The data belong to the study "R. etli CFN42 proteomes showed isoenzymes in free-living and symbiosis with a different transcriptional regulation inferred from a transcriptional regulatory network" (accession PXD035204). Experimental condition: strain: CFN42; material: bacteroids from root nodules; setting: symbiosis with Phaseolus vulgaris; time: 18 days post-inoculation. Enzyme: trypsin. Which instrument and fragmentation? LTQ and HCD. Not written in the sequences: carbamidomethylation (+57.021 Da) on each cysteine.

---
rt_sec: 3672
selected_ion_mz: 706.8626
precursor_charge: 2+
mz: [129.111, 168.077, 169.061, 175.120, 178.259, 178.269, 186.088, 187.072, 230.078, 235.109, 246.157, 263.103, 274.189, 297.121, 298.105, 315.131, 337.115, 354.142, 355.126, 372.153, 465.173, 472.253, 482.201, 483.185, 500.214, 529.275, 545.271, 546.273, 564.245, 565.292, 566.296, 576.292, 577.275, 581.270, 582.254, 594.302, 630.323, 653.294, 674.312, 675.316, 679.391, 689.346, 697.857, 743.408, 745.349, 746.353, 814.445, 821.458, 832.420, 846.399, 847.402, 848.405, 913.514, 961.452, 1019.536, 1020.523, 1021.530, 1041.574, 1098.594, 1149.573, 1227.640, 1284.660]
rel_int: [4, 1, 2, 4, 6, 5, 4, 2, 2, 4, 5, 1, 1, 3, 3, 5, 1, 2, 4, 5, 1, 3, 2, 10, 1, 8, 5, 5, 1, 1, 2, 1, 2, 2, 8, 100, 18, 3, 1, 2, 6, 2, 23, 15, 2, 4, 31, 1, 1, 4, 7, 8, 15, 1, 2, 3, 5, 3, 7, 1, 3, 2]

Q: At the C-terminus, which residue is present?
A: Arginine, symbol R.

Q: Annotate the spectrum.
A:
y1+ +R	175.120
y2+ +A	246.157
y4+ +PE	472.253
y5+ +G	529.275
y6+ +T	630.323
y7+ +I	743.408
y8+ +A	814.445
y9+ +V	913.514
y10+ +Q	1041.574
y11+ +G	1098.594
y12+ +E	1227.640
y13+ +G	1284.660
b2+ +QG	186.088
b3+ +E	315.131
b4+ +G	372.153
b5+ +Q	500.214
b2-H2O+	168.077
b2-NH3+	169.061
b3-H2O+	297.121
b3-NH3+	298.105
b4-H2O+	354.142
b4-NH3+	355.126
b5-H2O+	482.201
b5-NH3+	483.185
b6-H2O+	581.270
b6-NH3+	582.254
b7-NH3+	653.294
b11-H2O+	1020.523
p-H2O++	697.857
int GE	187.072

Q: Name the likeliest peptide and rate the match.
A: QGEGQVAITGPEAR (confidence 0.99)

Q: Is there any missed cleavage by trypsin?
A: No missed cleavages.

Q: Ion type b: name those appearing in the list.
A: b2, b3, b4 and b5.

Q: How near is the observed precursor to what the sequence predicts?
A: Taking 706.8601 as the calculated m/z, the error equals +3.6 ppm.